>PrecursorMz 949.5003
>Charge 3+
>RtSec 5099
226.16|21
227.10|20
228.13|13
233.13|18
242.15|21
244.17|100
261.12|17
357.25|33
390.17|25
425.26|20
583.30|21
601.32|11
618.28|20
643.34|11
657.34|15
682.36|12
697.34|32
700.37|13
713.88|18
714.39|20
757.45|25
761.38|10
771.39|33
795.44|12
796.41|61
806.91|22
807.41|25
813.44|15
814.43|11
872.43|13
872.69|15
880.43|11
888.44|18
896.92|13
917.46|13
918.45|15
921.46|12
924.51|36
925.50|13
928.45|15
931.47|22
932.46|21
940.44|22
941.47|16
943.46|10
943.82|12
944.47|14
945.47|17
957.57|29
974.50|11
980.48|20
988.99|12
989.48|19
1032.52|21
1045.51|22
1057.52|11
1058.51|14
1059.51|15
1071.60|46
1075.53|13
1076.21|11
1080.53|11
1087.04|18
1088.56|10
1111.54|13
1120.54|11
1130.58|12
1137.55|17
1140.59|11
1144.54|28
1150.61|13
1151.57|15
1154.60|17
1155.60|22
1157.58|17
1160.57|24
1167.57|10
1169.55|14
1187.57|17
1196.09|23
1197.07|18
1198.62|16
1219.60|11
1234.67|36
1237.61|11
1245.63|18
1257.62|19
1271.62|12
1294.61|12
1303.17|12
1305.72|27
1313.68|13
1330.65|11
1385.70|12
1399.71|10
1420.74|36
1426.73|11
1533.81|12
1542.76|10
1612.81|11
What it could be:
1. IQFH[+57.0215]NVKPEYLDAYNSLTEAVLPK (0.75)
2. anything else (0.25)
Precursor neutral mass: 2845.479 Da
Labelled peaks:
y_2-H2O	226.16
int(PE)	227.10
b_2	242.15
y_2	244.17
y_3	357.25
int(PEY)	390.17
b_4	583.30
int(PEYLD)	618.28
b_10++	657.34
b_5	697.34
b_11++	713.88
b_11++ M+1	714.39
y_7	757.45
b_12++	771.39
b_6	796.41
b_13++	806.91
b_13++ M+1	807.41
b_14++	888.44
b_7	924.51
precursor-NH3+++	943.82
b_15++	945.47
y_9	957.57
b_16-NH3++	980.48
b_16++	988.99
b_17++	1045.51
y_10	1071.60
b_18-H2O++	1087.04
b_9	1150.61
b_19-H2O++	1151.57
b_19++	1160.57
b_20-NH3++	1187.57
b_20++	1196.09
y_11	1234.67
b_21++	1245.63
y_22++	1303.17
y_12	1305.72
b_10	1313.68
y_13	1420.74
b_11	1426.73
y_14	1533.81
b_13	1612.81

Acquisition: Sample organism: Homo sapiens. Enzymatic digestion was performed using trypsin. The instrument was Q Exactive HF, and the fragmentation method was HCD.